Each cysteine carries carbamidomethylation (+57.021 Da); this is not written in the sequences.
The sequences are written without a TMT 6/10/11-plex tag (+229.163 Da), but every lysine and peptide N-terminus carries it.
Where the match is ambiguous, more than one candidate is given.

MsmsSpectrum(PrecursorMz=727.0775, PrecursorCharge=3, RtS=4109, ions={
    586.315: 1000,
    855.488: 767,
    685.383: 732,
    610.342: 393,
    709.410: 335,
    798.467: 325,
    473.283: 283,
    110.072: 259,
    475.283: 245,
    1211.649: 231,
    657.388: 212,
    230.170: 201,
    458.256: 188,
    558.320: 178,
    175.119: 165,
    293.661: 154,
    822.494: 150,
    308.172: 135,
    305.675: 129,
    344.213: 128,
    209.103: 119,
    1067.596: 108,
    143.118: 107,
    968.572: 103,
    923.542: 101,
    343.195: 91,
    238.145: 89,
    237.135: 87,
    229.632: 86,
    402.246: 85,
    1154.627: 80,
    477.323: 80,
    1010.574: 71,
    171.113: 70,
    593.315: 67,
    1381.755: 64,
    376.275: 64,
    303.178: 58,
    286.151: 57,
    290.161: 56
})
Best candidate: NNQVLGIGSGSTIVHAVQR, secure
Formula: C90[13C]4H160N29[15N]O29
Calculated monoisotopic mass: 2178.2072 Da
Precursor error: +1.6 ppm
Backbone bonds with an ion: 18 of 18
Source protein: Ribose-5-phosphate isomerase (RPIA, P49247)
Position in protein: 96-114
Organism: Homo sapiens
Order not shown by the fragments: none
Marked peaks:
  110.072 imm. H
  143.118 int. LG-CO
  171.113 int. LG
  175.119 y1
  209.103 int. HA
  230.170 tag ion
  237.135 int. VH
  286.151 y2-NH3
  303.178 y2
  305.675 y5^2
  308.172 int. VHA
  344.213 b1
  402.246 y3
  458.256 b2
  473.283 y4
  558.320 a3
  586.315 b3
  593.315 y5-NH3
  610.342 y5
  657.388 a4
  685.383 b4
  709.410 y6
  798.467 b5
  822.494 y7
  855.488 b6
  923.542 y8
  968.572 b7
  1010.574 y9
  1067.596 y10
  1154.627 y11
  1211.649 y12
  1381.755 y14

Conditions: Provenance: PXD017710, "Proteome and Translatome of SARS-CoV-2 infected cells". In terms of species, the sample is from Homo sapiens. Sample conditions: run type: fraction series; material: cells; fraction: 8. Enzyme: trypsin. Spectra from Q Exactive HF, fragmentation method HCD.